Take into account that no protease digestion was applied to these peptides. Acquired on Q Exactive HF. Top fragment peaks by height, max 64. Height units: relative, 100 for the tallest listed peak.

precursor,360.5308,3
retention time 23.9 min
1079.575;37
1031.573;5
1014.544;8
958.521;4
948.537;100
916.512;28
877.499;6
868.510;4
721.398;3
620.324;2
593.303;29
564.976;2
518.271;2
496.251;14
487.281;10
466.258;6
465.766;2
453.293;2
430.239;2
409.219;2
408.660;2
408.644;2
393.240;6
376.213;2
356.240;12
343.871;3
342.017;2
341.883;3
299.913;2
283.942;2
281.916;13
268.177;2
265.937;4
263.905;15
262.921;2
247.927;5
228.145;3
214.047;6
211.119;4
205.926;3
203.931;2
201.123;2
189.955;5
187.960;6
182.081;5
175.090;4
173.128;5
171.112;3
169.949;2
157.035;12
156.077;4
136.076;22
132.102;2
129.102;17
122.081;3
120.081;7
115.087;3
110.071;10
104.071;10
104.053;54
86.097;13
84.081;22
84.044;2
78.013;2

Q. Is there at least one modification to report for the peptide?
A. No modifications to list.

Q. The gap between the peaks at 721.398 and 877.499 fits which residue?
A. The residue matching the gap of 156.101 is arginine (R), residue mass 156.101.

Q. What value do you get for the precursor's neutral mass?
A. The calculation (m/z − 1.00728) × 3 returns 1078.571 Da.

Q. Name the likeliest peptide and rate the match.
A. MARKPSRAY (99%)

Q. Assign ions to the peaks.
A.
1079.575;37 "precursor"
1031.573;5 "?"
1014.544;8 "?"
958.521;4 "?"
948.537;100 "y8"
916.512;28 "?"
877.499;6 "y7"
868.510;4 "?"
721.398;3 "y6"
620.324;2 "?"
593.303;29 "y5"
564.976;2 "?"
518.271;2 "?"
496.251;14 "y4"
487.281;10 "b4"
466.258;6 "y8-NH3++"
465.766;2 "y8-H2O++"
453.293;2 "int ARKP"
430.239;2 "?"
409.219;2 "y3"
408.660;2 "?"
408.644;2 "?"
393.240;6 "?"
376.213;2 "?"
356.240;12 "int ARK"
343.871;3 "?"
342.017;2 "?"
341.883;3 "?"
299.913;2 "?"
283.942;2 "?"
281.916;13 "?"
268.177;2 "?"
265.937;4 "?"
263.905;15 "?"
262.921;2 "?"
247.927;5 "?"
228.145;3 "int AR"
214.047;6 "?"
211.119;4 "?"
205.926;3 "?"
203.931;2 "?"
201.123;2 "?"
189.955;5 "?"
187.960;6 "?"
182.081;5 "y1"
175.090;4 "a2"
173.128;5 "?"
171.112;3 "?"
169.949;2 "?"
157.035;12 "?"
156.077;4 "?"
136.076;22 "imm. Y"
132.102;2 "?"
129.102;17 "?"
122.081;3 "?"
120.081;7 "?"
115.087;3 "?"
110.071;10 "?"
104.071;10 "?"
104.053;54 "imm. M"
86.097;13 "?"
84.081;22 "imm. K-NH3"
84.044;2 "?"
78.013;2 "?"

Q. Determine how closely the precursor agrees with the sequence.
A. Taking 360.5308 as the calculated m/z, the error equals 0.0 ppm.

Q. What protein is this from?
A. Deoxyribonuclease-2-alpha (DNASE2, O00115, Homo sapiens), residues 350 to 358.

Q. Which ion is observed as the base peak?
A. m/z 948.537 is y8: the last 8 residues (ARKPSRAY), charge 1+.